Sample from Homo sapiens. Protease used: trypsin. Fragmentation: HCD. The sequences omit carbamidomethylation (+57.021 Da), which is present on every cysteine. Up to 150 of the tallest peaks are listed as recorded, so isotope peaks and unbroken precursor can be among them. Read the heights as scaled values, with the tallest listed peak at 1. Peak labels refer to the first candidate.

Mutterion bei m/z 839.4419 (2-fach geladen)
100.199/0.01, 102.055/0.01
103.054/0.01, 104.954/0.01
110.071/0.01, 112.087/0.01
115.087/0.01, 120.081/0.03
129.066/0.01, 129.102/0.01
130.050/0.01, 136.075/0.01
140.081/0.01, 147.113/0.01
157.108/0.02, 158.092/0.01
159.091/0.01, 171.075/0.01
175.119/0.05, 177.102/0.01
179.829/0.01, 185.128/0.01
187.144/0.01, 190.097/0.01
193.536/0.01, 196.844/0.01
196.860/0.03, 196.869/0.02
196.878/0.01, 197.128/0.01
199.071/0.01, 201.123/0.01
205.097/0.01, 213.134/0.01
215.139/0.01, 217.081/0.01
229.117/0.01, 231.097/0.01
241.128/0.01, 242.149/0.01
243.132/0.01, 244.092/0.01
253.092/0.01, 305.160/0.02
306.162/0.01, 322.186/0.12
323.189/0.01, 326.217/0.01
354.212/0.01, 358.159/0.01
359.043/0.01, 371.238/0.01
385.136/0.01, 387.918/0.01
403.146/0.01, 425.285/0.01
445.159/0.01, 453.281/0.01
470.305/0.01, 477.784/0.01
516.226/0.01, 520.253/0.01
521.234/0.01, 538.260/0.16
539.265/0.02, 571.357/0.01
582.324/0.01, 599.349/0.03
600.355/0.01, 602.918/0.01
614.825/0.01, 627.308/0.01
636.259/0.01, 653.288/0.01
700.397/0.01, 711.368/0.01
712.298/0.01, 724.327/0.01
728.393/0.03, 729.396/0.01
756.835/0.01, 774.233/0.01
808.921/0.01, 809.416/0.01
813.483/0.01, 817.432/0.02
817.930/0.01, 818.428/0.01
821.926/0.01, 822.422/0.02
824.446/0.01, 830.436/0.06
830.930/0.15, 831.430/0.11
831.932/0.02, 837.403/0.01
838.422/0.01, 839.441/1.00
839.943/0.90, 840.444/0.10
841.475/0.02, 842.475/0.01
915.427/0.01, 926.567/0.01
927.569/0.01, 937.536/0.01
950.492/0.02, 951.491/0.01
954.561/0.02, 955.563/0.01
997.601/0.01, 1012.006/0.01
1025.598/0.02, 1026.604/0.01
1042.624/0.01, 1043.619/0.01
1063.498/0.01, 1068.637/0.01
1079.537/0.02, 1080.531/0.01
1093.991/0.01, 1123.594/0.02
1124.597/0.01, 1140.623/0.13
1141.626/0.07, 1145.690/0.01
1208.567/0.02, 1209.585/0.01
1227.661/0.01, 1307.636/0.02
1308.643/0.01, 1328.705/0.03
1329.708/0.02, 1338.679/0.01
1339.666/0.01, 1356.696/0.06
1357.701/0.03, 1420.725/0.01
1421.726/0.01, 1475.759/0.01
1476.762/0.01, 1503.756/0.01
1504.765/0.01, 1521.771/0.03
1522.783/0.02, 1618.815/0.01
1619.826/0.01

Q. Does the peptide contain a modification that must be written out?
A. No.

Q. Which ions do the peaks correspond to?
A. 175.119: y1; 322.186: y2; 538.260: y4; 653.288: y5; 724.327: y6; 837.403: y7; 950.492: y8; 1079.537: y9; 1208.567: y10; 1307.636: y11; 1420.725: y12; 1521.771: y13; 371.238: b3; 470.305: b4; 599.349: b5; 728.393: b6; 841.475: b7; 954.561: b8; 477.784: b8^2+; 1025.598: b9; 1140.623: b10; 1227.661: b11; 1356.696: b12; 1503.756: b13; 157.108: y1-H2O; 158.092: y1-NH3; 305.160: y2-NH3; 520.253: y4-H2O; 521.234: y4-NH3; 636.259: y5-NH3; 241.128: b2-NH3; 354.212: b3-NH3; 453.281: b4-NH3; 582.324: b5-NH3; 711.368: b6-NH3; 824.446: b7-NH3; 937.536: b8-NH3; 1123.594: b10-NH3; 1338.679: b12-H2O; 1339.666: b12-NH3; 571.357: a5; 700.397: a6; 813.483: a7; 926.567: a8; 997.601: a9; 1328.705: a12; 830.436: precursor-H2O^2+; 830.930: precursor-NH3^2+; 839.441: precursor^2+; 185.128: int LA; 187.144: int TI-CO; 197.128: int TI-H2O; 199.071: int SE-H2O; 201.123: int VE-CO; 215.139: int TI; 217.081: int SE; 229.117: int VE; 243.132: int EL; 358.159: int VEE; 403.146: int ADSE; 102.055: imm E; 112.087: imm R-NH3; 120.081: imm F; 306.162: y2-NH3 isotope; 323.189: y2 isotope; 539.265: y4 isotope; 600.355: b5 isotope; 729.396: b6 isotope; 831.430: precursor-NH3^2+ isotope; 831.932: precursor-NH3^2+ 2nd isotope; 839.943: precursor^2+ isotope; 840.444: precursor^2+ 2nd isotope; 842.475: b7 isotope; 927.569: a8 isotope; 951.491: y8 isotope; 955.563: b8 isotope; 1026.604: b9 isotope; 1080.531: y9 isotope; 1124.597: b10-NH3 isotope; 1141.626: b10 isotope; 1308.643: y11 isotope; 1329.708: a12 isotope; 1357.701: b12 isotope; 1421.726: y12 isotope; 1504.765: b13 isotope; 1522.783: y13 isotope

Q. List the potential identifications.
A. RTIVEELLADSEFR
Probability: 0.99

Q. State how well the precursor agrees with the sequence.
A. Error in ppm: -2.4 (calculated m/z 839.4440).